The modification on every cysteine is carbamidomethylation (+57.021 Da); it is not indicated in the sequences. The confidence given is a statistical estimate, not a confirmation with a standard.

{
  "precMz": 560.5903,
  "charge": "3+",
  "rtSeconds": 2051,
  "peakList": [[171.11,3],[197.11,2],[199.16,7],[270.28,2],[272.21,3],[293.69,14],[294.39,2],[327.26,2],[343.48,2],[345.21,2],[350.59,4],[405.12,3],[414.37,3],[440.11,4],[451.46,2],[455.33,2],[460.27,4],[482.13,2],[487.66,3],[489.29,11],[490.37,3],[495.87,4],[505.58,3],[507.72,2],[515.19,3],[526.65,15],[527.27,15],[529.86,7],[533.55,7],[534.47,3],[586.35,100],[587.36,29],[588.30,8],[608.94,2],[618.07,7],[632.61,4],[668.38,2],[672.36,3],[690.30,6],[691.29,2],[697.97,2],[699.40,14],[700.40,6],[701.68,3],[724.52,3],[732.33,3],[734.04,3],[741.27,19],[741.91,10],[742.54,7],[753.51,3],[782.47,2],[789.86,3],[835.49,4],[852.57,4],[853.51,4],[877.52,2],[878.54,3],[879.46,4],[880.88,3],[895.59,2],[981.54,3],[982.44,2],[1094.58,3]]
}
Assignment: TPSCDQ[Deamidated]YKLPGCPR
Estimated confidence: very high
Elemental formula: C70H110N20O24S2
Monoisotopic mass: 1678.7443 Da
Mass error: +2.8 ppm
Explained intensity: 60%
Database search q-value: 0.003
Precursor neutral mass: 1678.749 Da
What each peak is: 199.16 [b2]; 272.21 [y2]; 293.69 [y5++]; 489.29 [y4]; 490.37 [y4 M+1]; 495.87 [y8++]; 527.27 [y13+++]; 586.35 [y5]; 587.36 [y5 M+1]; 690.30 [b6]; 691.29 [b6 M+1]; 697.97 [y11++]; 699.40 [y6]; 700.40 [y6 M+1]; 741.27 [y12++]; 753.51 [b13++]; 789.86 [y13++]; 981.54 [b8]; 1094.58 [b9]

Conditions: Taxon: Sus scrofa domesticus. Sample details: strain: Pietrain; material: epididymal spermatozoa; health: mature fertile; fraction: gel band 19; extract: SDS extraction, SDS-PAGE in-gel tryptic digest. Proteins were proteolysed with trypsin. Spectra were recorded on LTQ Orbitrap Velos using CID fragmentation. The fragment scans are low resolution (about ±0.5 m/z).